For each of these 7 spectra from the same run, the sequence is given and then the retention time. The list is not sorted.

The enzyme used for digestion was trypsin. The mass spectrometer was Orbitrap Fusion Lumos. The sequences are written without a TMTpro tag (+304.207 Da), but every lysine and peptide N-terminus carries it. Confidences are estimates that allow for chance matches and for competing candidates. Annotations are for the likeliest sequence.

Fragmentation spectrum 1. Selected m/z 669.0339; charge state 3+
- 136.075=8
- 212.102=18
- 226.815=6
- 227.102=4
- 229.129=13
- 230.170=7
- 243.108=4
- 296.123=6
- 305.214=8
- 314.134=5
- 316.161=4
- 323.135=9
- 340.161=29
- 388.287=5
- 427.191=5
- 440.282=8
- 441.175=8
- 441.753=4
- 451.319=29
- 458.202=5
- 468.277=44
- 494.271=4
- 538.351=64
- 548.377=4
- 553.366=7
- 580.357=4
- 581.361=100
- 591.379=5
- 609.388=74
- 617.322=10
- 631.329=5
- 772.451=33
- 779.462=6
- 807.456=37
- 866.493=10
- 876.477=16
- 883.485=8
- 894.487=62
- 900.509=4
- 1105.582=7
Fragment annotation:
* 451.319 = y(1) +K
* 538.351 = y(2) +S
* 609.388 = y(3) +A
* 772.451 = y(4) +Y
* 900.509 = y(5) +Q
* 468.277 = b(1) +Y
* 581.361 = b(2) +L
* 807.456 = b(4) +PE
* 894.487 = b(5) +S
* 1105.582 = b(7) +PN
* 591.379 = y(3)-H2O
* 883.485 = y(5)-NH3
* 441.753 = y(5)-H2O^2
* 876.477 = b(5)-H2O
* 440.282 = a(1)
* 553.366 = a(2)
* 779.462 = a(4)
* 866.493 = a(5)
* 212.102 = int PN
* 227.102 = int PE
* 243.108 = int NQ
* 296.123 = int PES-H2O
* 314.134 = int PES
* 340.161 = int PNQ
* 427.191 = int SPNQ
* 136.075 = immonium Y
* 305.214 = intact tag
Hits: {"YLPESPNQYASK": "high"}
Recorded at 60.9 min

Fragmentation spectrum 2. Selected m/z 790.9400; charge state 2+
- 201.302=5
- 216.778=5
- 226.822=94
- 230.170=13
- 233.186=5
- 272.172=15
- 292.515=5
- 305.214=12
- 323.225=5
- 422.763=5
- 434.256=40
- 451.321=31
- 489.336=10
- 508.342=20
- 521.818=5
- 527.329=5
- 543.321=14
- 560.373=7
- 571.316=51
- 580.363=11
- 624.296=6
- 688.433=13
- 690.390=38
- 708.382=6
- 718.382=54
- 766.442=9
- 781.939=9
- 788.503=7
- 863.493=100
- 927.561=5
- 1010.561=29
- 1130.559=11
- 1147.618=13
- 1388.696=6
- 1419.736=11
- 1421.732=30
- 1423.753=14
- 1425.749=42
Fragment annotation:
* 451.321 = y(1) +K
* 580.363 = y(2) +E
* 766.442 = y(3) +W
* 863.493 = y(4) +P
* 1010.561 = y(5) +F
* 1147.618 = y(6) +H
* 434.256 = b(1) +E
* 571.316 = b(2) +H
* 718.382 = b(3) +F
* 1130.559 = b(6) +PWE
* 543.321 = a(2)
* 690.390 = a(3)
* 781.939 = precursor-H2O^2
* 305.214 = intact tag
Hits: {"EHFPWEK": "high"}
Recorded at 64.2 min

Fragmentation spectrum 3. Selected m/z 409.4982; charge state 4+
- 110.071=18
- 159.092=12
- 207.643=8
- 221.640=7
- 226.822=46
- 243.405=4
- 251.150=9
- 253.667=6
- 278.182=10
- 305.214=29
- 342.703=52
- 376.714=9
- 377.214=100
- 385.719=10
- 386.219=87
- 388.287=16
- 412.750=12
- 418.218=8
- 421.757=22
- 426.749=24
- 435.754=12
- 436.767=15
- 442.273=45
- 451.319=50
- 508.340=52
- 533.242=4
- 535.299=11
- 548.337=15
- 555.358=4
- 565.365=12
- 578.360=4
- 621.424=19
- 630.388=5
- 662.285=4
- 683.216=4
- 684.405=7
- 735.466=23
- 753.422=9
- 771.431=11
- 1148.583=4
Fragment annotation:
* 451.319 = y(1) +K
* 565.365 = y(2) +N
* 442.273 = b(1) +H
* 221.640 = b(1)^2
* 555.358 = b(2) +L
* 278.182 = b(2)^2
* 684.405 = b(3) +E
* 342.703 = b(3)^2
* 771.431 = b(4) +S
* 386.219 = b(4)^2
* 435.754 = b(5)^2 +V
* 548.337 = y(2)-NH3
* 753.422 = b(4)-H2O
* 377.214 = b(4)-H2O^2
* 426.749 = b(5)-H2O^2
* 110.071 = immonium H
* 305.214 = intact tag
Hits: {"HLESVVTNK": "high"}
Recorded at 49.8 min

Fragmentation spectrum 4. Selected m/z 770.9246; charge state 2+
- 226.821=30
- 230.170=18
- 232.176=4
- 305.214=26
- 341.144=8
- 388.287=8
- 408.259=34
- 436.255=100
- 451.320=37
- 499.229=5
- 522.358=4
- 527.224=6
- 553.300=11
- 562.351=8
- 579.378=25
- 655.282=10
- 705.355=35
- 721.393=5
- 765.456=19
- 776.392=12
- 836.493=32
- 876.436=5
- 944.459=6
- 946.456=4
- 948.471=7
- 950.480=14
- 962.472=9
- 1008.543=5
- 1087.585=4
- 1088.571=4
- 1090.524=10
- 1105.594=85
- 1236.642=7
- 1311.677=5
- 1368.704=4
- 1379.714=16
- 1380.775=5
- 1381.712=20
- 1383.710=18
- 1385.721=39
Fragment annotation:
* 451.320 = y(1) +K
* 579.378 = y(2) +Q
* 765.456 = y(3) +W
* 836.493 = y(4) +A
* 1008.543 = y(6) +GD
* 1105.594 = y(7) +P
* 553.300 = y(7)^2
* 436.255 = b(1) +M
* 705.355 = b(4) +PGD
* 776.392 = b(5) +A
* 962.472 = b(6) +W
* 1090.524 = b(7) +Q
* 562.351 = y(2)-NH3
* 1087.585 = y(7)-H2O
* 1088.571 = y(7)-NH3
* 944.459 = b(6)-H2O
* 408.259 = a(1)
* 341.144 = int PGDA
* 527.224 = int PGDAW
* 655.282 = int PGDAWQ
* 305.214 = intact tag
Hits: {"MPGDAWQK": "high"}
Recorded at 61.2 min

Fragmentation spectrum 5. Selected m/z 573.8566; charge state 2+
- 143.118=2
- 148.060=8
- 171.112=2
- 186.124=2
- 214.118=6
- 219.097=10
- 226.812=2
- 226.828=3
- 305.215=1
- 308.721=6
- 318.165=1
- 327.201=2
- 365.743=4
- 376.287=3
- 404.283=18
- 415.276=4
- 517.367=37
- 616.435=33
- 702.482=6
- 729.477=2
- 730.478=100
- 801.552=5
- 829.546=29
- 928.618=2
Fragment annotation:
* 148.060 = y(1) +E
* 219.097 = y(2) +A
* 318.165 = y(3) +V
* 404.283 = b(1) +V
* 517.367 = b(2) +I
* 616.435 = b(3) +V
* 730.478 = b(4) +N
* 829.546 = b(5) +V
* 928.618 = b(6) +V
* 376.287 = a(1)
* 702.482 = a(4)
* 801.552 = a(5)
* 143.118 = int VA-CO
* 171.112 = int VA
* 186.124 = int VN-CO
* 214.118 = int VN
* 327.201 = int IVN
* 305.215 = intact tag
Hits: {"VIVNVVAE": "high"}
Recorded at 73.8 min

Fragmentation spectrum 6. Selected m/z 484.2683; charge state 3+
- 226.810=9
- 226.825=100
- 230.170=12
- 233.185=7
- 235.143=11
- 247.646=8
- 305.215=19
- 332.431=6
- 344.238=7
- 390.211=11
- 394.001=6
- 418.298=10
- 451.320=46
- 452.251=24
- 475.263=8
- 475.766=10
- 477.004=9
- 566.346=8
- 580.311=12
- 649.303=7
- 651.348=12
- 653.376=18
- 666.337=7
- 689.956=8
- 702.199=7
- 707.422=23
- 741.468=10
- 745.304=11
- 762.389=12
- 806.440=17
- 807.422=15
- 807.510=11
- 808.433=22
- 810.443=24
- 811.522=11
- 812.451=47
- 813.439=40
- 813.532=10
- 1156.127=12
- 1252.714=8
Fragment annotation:
* 451.320 = y(1) +K
* 566.346 = y(2) +D
* 653.376 = y(3) +S
* 452.251 = b(1) +M[Oxidation]
* 580.311 = b(2) +Q
* 651.348 = b(3) +A
* 305.215 = intact tag
Hits: {"M[Oxidation]QAFSDK": "high"}
Recorded at 45.4 min

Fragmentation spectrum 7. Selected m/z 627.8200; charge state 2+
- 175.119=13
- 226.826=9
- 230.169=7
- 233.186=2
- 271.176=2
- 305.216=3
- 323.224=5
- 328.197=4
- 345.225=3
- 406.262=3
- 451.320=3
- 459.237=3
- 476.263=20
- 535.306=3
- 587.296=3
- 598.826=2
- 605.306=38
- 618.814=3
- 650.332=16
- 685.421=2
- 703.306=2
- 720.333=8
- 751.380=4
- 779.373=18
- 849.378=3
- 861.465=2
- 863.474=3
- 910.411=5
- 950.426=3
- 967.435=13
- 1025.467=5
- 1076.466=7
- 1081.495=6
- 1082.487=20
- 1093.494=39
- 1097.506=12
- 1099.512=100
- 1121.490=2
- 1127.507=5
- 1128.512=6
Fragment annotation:
* 175.119 = y(1) +R
* 345.225 = y(3) +GL
* 476.263 = y(4) +M
* 605.306 = y(5) +E
* 720.333 = y(6) +D
* 849.378 = y(7) +E
* 406.262 = b(1) +T
* 535.306 = b(2) +E
* 650.332 = b(3) +D
* 779.373 = b(4) +E
* 910.411 = b(5) +M
* 967.435 = b(6) +G
* 271.176 = y(2)-NH3
* 328.197 = y(3)-NH3
* 459.237 = y(4)-NH3
* 587.296 = y(5)-H2O
* 703.306 = y(6)-NH3
* 751.380 = a(4)
* 618.814 = precursor-H2O^2
* 305.216 = intact tag
Hits: {"TEDEMGLR": "high"}
Recorded at 44.4 min